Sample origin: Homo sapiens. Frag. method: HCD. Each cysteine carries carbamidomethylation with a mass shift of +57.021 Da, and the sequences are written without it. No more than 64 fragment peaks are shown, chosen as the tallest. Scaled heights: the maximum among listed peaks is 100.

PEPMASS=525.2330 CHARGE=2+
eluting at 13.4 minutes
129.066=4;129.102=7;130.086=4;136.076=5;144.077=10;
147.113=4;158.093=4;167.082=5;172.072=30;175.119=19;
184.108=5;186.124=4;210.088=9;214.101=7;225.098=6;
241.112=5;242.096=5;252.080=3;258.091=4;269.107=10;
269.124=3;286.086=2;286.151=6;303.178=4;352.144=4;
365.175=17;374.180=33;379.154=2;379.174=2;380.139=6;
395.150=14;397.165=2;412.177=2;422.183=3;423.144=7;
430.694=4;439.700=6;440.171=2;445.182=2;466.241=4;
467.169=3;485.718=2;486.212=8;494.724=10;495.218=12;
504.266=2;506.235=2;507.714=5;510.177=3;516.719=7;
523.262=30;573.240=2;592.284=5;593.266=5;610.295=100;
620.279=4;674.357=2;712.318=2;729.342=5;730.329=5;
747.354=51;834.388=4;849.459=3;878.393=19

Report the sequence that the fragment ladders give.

Precursor m/z 525.2330 at 2+ works out to 1048.451 Da neutral mass.

Start at 19.018 (water plus a proton) and follow the y series from the C-terminus:
y1 175.119: +156.101 = R
y2 303.178: +128.059 = Q
y3 466.241: +163.063 = Y
y4 523.262: +57.021 = G
y5 610.295: +87.033 = S
y6 747.354: +137.059 = H
y7 878.393: +131.039 = M
From: last y ion; to: whole peptide (MH+); difference: 171.07 = a gap (could be G + N, in either order)

Beginning at a proton (1.007), read the b ions from the N-terminus:
b 172.072: +171.065 = a gap (could be G + N, in either order)
b 440.171: +268.099 = a gap (could be H + M, in either order)

Putting the steps together: (171.065 Da)MHSGYQR. This is not a full sequence.

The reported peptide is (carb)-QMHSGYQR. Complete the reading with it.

The gap of 171.065 is (carb)-Q, calculated 171.064.
The whole peptide comes to 1048.451 Da, against 1048.451 measured.

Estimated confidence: 0.99
Peak assignments:
mz,ion
175.119,y1
303.178,y2
466.241,y3
523.262,y4
610.295,y5
747.354,y6
374.180,y6^2+
878.393,y7
439.700,y7^2+
172.072,b1
440.171,b3
158.093,y1-17
286.151,y2-17
506.235,y4-17
592.284,y5-18
593.266,y5-17
729.342,y6-18
730.329,y6-17
365.175,y6-18^2+
430.694,y7-18^2+
286.086,b2-17
423.144,b3-17
510.177,b4-17
144.077,a1
412.177,a3
516.719,parent-17^2+
225.098,int(HS)
241.112,int(MH-28)
269.107,int(MH)
445.182,int(HSGY)
136.076,Imm-Y